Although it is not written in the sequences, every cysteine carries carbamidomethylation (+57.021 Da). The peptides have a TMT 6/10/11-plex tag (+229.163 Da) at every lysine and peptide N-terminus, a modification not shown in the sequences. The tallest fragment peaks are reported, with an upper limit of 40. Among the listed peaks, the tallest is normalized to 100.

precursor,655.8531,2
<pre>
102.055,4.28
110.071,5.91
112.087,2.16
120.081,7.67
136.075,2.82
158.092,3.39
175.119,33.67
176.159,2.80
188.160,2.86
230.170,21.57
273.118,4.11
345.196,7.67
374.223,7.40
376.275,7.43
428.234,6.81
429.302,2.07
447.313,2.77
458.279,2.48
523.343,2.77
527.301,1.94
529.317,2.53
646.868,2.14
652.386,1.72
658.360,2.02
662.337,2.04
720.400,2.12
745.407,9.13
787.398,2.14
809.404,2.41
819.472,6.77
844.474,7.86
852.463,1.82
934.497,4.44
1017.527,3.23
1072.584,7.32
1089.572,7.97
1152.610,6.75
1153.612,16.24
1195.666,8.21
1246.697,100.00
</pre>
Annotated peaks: {"y1": 175.119, "y6": 720.400, "y7": 819.472, "y8": 934.497, "b4": 662.337, "b5": 809.404, "y1-17": 158.092, "y2-17": 273.118, "b2-64": 428.234, "b3-64": 527.301, "b5-64": 745.407, "b6-64": 844.474, "b8-64": 1072.584, "imm. R-17": 112.087, "imm. F": 120.081, "intact tag": 230.170}
First choice: M[Oxidation]DVAFVIDR (99%)
Modifications: oxidation on M1
Monoisotopic mass: 1309.6903 Da
Precursor error: +1.0 ppm
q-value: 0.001
Organism: Nematostella vectensis
Precursor neutral mass: 1309.692 Da
Order taken from the database: V6-D8

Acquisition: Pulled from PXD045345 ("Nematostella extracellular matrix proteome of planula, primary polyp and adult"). The sample comes from Nematostella vectensis. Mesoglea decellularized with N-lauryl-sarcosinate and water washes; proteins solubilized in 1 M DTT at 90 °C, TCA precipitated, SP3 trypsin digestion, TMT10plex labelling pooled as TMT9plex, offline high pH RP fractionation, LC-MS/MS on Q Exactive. Sample conditions: material: decellularized mesoglea (extracellular matrix). Digest: trypsin. Analysis was carried out on Q Exactive.